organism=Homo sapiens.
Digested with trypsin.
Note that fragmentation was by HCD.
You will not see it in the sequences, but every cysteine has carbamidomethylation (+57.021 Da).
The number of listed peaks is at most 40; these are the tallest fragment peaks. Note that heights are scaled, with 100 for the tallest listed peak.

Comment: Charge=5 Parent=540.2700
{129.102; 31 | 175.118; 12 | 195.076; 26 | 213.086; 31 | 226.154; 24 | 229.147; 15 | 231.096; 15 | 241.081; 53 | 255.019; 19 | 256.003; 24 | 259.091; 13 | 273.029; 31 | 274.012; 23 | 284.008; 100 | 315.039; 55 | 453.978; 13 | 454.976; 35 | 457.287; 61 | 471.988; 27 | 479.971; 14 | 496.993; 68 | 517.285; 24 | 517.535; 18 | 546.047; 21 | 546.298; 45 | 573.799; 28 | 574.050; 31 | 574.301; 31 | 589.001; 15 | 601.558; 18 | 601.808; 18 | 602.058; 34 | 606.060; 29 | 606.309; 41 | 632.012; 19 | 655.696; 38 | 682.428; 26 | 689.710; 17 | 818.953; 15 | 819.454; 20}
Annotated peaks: 175.118 [y1 +R] | 457.287 [y4 +PGK] | 229.147 [y4++] | 682.428 [y6 +PK] | 818.953 [y15++] | 546.298 [y15+++] | 589.001 [y16+++ +K] | 632.012 [y17+++ +E] | 655.696 [y18+++ +A] | 259.091 [b2 +EE] | 241.081 [b2-H2O] | 231.096 [a2] | 819.454 [y15++ isotope]
Proposed peptide: EEEEDTAEKPGKEEDVVTPKPGKR [high, 90%]
Elemental formula: C113H185N31O45
Monoisotopic mass: 2696.3141 Da
Mass error: -0.2 ppm
Matched intensity: 29%
Organism: Homo sapiens
Order not fixed by the main ion series: E3-T6, P10-T18, P19-K20, P21-K23